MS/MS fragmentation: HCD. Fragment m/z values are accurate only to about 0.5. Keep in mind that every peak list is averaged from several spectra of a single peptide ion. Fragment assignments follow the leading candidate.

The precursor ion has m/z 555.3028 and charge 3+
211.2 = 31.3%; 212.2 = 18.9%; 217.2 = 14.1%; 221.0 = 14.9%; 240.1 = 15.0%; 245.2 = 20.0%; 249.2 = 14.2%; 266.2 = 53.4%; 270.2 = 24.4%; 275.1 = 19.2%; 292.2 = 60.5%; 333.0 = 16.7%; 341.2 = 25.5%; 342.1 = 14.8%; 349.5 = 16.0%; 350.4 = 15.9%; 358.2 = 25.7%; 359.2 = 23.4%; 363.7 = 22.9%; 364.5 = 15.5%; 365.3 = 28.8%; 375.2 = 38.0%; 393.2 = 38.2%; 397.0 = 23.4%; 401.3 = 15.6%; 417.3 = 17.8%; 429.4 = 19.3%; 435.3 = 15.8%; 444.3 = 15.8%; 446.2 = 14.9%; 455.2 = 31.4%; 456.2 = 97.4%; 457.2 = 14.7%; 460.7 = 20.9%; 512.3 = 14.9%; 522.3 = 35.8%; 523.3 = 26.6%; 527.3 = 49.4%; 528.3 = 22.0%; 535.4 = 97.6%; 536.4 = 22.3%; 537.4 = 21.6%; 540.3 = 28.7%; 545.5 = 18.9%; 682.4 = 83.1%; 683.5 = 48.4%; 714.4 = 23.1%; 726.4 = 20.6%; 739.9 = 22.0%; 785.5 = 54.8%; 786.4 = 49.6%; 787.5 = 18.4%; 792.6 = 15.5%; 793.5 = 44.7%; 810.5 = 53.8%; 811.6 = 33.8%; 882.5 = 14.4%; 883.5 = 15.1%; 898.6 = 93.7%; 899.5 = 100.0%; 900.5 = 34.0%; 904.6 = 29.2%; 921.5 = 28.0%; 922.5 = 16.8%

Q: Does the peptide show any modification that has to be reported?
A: Yes. Modification list: a heavy SILAC label on L12.

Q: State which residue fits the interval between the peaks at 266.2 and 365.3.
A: It works out to 99.1, which fits valine (V) (residue mass 99.1).

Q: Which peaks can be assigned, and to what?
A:
249.2: y2-NH3
266.2: y2
275.1: b2-NH3
292.2: b2
365.3: y3
375.2: b3-H2O
393.2: b3
522.3: b4-H2O
535.4: y5
536.4: y5 13C
540.3: b4
682.4: y6
683.5: y6 13C
726.4: b5
810.5: y7
811.6: y7 13C

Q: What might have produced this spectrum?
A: YQTFWQQFGLVL[Label:13C(6)]K
Reliability: 99%
Next best: none found

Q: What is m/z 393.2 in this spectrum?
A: At m/z 393.2 the ion is b3, which denotes the first 3 residues (YQT), charge 1+.

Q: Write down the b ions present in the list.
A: b2, b3, b4 and b5.